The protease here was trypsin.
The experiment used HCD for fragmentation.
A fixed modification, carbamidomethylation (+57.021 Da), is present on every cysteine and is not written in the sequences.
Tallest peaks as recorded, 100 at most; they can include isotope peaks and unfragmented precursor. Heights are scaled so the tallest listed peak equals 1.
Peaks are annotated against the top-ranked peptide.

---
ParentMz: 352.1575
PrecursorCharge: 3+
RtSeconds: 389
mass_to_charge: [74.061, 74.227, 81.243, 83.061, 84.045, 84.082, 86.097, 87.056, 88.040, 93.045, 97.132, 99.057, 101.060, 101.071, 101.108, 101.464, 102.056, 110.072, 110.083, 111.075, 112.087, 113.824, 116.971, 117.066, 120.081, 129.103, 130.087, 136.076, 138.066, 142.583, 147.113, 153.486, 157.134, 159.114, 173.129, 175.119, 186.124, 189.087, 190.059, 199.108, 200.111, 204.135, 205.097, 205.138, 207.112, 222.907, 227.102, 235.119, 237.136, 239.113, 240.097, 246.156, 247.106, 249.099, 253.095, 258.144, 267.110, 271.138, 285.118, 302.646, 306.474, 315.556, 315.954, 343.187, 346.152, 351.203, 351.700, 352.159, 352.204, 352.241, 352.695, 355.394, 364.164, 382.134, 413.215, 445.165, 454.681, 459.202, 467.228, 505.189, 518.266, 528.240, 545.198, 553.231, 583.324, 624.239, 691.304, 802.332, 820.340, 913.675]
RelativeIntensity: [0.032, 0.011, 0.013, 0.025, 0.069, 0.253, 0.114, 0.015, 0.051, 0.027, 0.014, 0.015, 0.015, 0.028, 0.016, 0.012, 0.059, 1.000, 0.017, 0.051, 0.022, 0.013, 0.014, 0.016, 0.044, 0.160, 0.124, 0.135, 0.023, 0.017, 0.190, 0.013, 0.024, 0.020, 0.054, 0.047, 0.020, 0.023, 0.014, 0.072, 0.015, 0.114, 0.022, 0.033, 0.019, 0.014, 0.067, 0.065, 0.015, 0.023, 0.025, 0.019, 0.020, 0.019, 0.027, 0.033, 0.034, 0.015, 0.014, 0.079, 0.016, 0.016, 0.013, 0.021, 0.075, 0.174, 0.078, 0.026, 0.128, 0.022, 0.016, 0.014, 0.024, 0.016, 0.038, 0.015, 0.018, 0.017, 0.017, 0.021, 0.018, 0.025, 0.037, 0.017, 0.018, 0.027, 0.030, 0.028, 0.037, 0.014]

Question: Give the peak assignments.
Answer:
  147.113 y1 +K
  74.061 y1(2+)
  413.215 y3 +HE
  207.112 y3(2+)
  528.240 y4 +D
  691.304 y5 +Y
  346.152 y5(2+)
  820.340 y6 +E
  459.202 y7(2+) +P
  306.474 y7(3+)
  235.119 b2 +HP
  364.164 b3 +E
  454.681 b7(2+)
  129.103 y1-H2O
  130.087 y1-NH3
  258.144 y2-H2O
  802.332 y6-H2O
  624.239 b5-H2O
  352.159 precursor(3+)
  199.108 int(PE-CO)
  227.102 int(PE)
  239.113 int(HE-CO)
  249.099 int(HE-H2O)
  253.095 int(DH)
  267.110 int(HE)
  382.134 int(DHE)
  545.198 int(EYDH)
  84.045 immonium E-H2O
  84.082 immonium K-NH3
  88.040 immonium D
  101.108 immonium K
  102.056 immonium E
  110.072 immonium H
  136.076 immonium Y
  111.075 immonium H iso1
  200.111 int(PE-CO) iso1

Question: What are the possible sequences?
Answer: HPEYDHEK (prob. 0.99)